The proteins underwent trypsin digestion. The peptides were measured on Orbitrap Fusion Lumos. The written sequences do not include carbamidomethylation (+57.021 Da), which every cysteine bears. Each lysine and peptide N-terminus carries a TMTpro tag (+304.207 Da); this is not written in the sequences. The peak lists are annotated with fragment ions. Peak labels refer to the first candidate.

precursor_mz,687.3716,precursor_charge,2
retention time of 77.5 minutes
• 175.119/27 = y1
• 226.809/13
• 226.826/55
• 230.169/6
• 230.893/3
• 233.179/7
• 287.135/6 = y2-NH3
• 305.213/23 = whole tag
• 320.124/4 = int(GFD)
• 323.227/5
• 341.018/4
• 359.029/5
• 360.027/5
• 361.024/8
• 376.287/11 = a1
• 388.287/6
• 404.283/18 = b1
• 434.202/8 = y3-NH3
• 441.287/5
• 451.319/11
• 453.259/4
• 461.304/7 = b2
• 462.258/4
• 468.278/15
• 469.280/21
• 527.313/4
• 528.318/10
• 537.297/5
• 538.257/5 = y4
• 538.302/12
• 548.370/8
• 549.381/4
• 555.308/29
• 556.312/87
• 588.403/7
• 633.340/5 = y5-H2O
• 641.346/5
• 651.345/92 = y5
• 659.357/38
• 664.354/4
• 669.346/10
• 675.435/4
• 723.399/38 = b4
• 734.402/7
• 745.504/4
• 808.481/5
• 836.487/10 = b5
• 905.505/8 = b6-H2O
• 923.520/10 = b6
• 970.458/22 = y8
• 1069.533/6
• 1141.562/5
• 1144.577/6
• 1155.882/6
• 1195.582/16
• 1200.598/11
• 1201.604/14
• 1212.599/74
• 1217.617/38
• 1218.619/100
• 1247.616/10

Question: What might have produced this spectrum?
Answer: VGFDLSFER
Conf.: 99%
Not ruled out: none

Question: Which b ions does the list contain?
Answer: b1, b2, b4, b5 and b6.

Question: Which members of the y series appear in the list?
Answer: y1, y4, y5 and y8.

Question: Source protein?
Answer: Uncharacterized protein (Bd0871, Q6MPI2), residues 148 to 156.